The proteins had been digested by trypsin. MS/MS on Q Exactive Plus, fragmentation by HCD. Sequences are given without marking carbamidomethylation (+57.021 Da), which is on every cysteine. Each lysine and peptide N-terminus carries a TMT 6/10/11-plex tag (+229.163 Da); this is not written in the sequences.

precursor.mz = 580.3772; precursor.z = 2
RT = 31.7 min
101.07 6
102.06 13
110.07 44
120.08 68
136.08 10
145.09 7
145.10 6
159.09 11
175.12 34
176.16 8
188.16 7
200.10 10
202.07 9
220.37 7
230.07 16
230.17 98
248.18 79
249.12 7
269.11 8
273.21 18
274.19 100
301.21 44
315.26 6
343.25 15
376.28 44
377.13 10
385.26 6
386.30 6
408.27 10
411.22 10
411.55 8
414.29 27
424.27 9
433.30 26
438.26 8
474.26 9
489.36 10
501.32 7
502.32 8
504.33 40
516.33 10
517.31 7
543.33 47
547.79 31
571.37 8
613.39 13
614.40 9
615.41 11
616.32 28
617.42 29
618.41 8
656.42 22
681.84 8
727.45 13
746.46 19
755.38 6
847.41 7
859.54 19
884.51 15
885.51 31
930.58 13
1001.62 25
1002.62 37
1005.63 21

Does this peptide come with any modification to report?
No, there is none to report.

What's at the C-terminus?
The residue is lysine (K).

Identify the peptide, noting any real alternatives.
ALEIAGK
Estimated confidence: firm
Next best: none

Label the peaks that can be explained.
immonium E: 102.06
tag ion: 230.17
a1: 273.21
b1: 301.21
y1: 376.28
a2: 386.30
b2: 414.29
y2: 433.30
y3: 504.33
b3: 543.33
precursor-H2O++: 571.37
y4: 617.42
b4: 656.42
b5: 727.45
y5: 746.46
y6: 859.54

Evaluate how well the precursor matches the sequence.
Theory gives m/z 580.3762; the error is then +1.8 ppm.

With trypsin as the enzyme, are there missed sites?
Count: 0.

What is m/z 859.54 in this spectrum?
Ion: y6. m/z: 859.54. Corresponds to the last 6 residues (LEIAGK), charge 1+.